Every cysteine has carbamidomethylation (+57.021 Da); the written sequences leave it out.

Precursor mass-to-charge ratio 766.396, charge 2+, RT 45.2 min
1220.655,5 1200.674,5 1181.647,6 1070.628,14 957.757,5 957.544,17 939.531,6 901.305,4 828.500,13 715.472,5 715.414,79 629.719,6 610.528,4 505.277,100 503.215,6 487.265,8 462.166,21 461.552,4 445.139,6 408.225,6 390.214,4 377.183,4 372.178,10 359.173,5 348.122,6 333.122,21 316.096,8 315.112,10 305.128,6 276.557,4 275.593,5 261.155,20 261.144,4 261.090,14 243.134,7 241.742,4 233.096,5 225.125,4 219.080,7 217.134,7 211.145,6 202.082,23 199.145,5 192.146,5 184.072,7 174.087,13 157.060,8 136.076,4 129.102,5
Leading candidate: NSMEIEIPLPFGGK [0.99]
Monoisotopic mass: 1530.7752 Da
Share of listed intensity explained: 83%
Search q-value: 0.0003
Order not shown by the fragments: N1-S2, P8-L9, G12-K14
What each peak is: y5 (505.277), y7 (715.414), b2 (202.082), b3 (333.122), b4 (462.166), y3 (261.155), y9 (957.544), int ME (261.090), y10 (1070.628), y8 (828.500), a2 (174.087), int EIE (372.178), b3-H2O (315.112), b3-NH3 (316.096), b2-H2O (184.072), int SM (219.080), int EI (243.134), b4-NH3 (445.139), int IP (211.145), int MEIE (503.215), int SME (348.122), a3 (305.128), y11-H2O (1181.647), y9-H2O (939.531), y4 (408.225), int PFGG (359.173), int ME-CO (233.096), y1-H2O (129.102), int EI-H2O (225.125), y4-H2O (390.214)

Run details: For digestion, trypsin was used. Measured on Q Exactive.